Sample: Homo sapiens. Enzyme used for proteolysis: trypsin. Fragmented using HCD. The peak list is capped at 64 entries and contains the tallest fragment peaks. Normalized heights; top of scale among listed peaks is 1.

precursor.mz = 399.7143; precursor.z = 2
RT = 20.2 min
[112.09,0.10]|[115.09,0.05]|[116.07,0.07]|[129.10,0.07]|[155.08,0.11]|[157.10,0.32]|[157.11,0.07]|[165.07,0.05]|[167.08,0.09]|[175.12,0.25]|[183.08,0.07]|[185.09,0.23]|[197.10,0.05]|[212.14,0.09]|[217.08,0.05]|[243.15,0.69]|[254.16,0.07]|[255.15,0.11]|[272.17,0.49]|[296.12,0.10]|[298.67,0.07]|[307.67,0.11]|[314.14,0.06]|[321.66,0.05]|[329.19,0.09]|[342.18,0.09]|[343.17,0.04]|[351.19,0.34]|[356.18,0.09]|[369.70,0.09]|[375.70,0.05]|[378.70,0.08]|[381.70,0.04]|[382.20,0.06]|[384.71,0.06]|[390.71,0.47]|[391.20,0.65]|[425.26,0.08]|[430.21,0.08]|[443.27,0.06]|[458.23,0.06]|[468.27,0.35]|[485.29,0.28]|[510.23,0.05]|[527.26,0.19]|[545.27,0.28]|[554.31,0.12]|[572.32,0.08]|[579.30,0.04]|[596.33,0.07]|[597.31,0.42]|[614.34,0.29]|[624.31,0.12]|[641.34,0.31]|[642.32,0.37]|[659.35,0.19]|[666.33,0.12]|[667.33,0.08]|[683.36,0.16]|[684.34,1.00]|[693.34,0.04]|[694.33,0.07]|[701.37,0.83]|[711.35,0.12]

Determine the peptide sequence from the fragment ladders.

From precursor m/z 399.7143 and charge 2+, the neutral mass comes to 797.414 Da.

y series, read from the C-terminus, starting from water plus a proton (19.018):
y1 175.12: +156.10 = R
y2 272.17: +97.05 = P
y4 485.29: +213.12 = possibly G + R, or N + V (order not shown)
y5 614.34: +129.05 = E
y6 701.37: +87.03 = S
The gap from the last y ion to the whole peptide (MH+) is 97.05, which corresponds to P

b series (read from the N-terminus; start 1.007, a proton):
b2 185.09: +184.08 = possibly P + S (order not shown)
b3 314.14: +129.05 = E
b5 527.26: +213.12 = possibly G + R, or N + V (order not shown)
b6 624.31: +97.05 = P
Last b ion to MH+ minus water: 156.10 = R

These steps get as far as PSE<213.12>PR, leaving the gaps open.

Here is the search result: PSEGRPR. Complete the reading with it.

GR accounts for the 213.12 gap (calc. 213.123).
The whole peptide comes to 797.414 Da, against 797.414 measured.

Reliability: 0.95
Fragment ions: Imm-R-NH3 at 112.09, a(2) at 157.10, y(1)-H2O at 157.11, b(2)-H2O at 167.08, y(1) at 175.12, b(2) at 185.09, internal SE at 217.08, y(4)^2 at 243.15, y(2)-H2O at 254.16, y(2)-NH3 at 255.15, y(2) at 272.17, b(3)-H2O at 296.12, y(5)-H2O^2 at 298.67, y(5)^2 at 307.67, b(3) at 314.14, y(6)-H2O^2 at 342.18, internal EGR at 343.17, y(6)^2 at 351.19, parent-H2O^2 at 390.71, parent-NH3^2 at 391.20, internal SEGR at 430.21, y(4)-NH3 at 468.27, y(4) at 485.29, b(5)-NH3 at 510.23, b(5) at 527.26, y(5)-H2O at 596.33, y(5)-NH3 at 597.31, y(5) at 614.34, b(6) at 624.31, y(6)-H2O at 683.36, y(6)-NH3 at 684.34, y(6) at 701.37